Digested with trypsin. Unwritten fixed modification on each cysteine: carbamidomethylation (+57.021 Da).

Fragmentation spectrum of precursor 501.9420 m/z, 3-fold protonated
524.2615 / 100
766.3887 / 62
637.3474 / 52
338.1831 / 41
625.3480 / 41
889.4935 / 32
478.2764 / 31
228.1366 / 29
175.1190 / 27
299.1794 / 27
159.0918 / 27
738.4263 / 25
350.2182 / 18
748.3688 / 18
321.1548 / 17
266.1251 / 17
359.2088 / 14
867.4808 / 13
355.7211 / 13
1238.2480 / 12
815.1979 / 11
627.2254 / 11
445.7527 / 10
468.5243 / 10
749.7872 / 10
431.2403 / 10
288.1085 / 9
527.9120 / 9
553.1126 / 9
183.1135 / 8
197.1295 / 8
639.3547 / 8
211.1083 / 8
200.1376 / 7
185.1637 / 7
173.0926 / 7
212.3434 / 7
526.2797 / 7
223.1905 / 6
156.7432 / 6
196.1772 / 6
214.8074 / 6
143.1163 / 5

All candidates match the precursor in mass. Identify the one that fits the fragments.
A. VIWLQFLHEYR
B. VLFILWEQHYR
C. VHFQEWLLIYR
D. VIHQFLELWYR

It is D, VIHQFLELWYR. Count of matched b and y ions: 2 for A, 2 for B, 3 for C and 10 for D.

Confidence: high, 99%
Matched peaks:
- 159.0918: imm W
- 175.1190: y1
- 185.1637: a2
- 266.1251: internal-HQ
- 321.1548: y2-NH3
- 338.1831: y2
- 350.2182: b3
- 431.2403: y6-H2O²⁺
- 478.2764: b4
- 524.2615: y3
- 526.2797: internal-IHQF
- 625.3480: b5
- 637.3474: y4
- 738.4263: b6
- 748.3688: y5-H2O
- 766.3887: y5
- 867.4808: b7